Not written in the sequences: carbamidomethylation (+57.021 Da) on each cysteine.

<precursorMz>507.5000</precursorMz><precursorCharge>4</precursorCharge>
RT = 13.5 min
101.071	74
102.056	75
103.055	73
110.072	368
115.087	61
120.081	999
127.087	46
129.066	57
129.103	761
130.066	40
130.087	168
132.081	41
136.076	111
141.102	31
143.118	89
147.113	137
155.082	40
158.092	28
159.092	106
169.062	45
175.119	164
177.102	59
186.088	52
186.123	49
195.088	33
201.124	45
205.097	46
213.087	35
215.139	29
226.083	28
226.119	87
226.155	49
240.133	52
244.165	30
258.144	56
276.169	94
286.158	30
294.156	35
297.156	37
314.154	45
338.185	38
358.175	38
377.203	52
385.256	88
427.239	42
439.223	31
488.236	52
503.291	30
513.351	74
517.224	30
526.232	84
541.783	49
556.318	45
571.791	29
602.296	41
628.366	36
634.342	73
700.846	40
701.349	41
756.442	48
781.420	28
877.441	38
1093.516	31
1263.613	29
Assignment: FGQGVHHGLSEGWKETEK selected as M+1 (prob. 0.90)
Modifications: none
Bond coverage: 8 of 17
Measured neutral mass: 2025.971 Da (M+1 peak)
Order taken from the database: F1-G2, Q3-H6, G8-L9, S10-E11, G12-W13, K14-E15, T16-E17
Peak assignments:
- y1, 147.113
- y3, 377.203
- y5, 634.342
- y7, 877.441
- y7(2+), 439.223
- y9, 1093.516
- y11, 1263.613
- y12(2+), 700.846
- b2, 205.097
- y1-H2O, 129.103
- y1-NH3, 130.087
- y2-H2O, 258.144
- y2-NH3(2+), 130.066
- y4-H2O, 488.236
- a2, 177.102
- int. GQ-CO, 158.092
- int. GQ, 186.088
- int. HG, 195.088
- int. LS, 201.124
- int. GVH, 294.156
- imm Q, 101.071
- imm E, 102.056
- imm H, 110.072
- imm F, 120.081
- imm W, 159.092
- y12(2+)+i, 701.349

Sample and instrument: Sampled organism(s): Homo sapiens. Recorded for this sample: material: primary fibroblasts; treatment: untreated control; extract: cytoplasmic fraction; method: LC-MS/MS data-dependent, Q Exactive, label-free. Protease for the digest: trypsin. The data were collected using HCD fragmentation.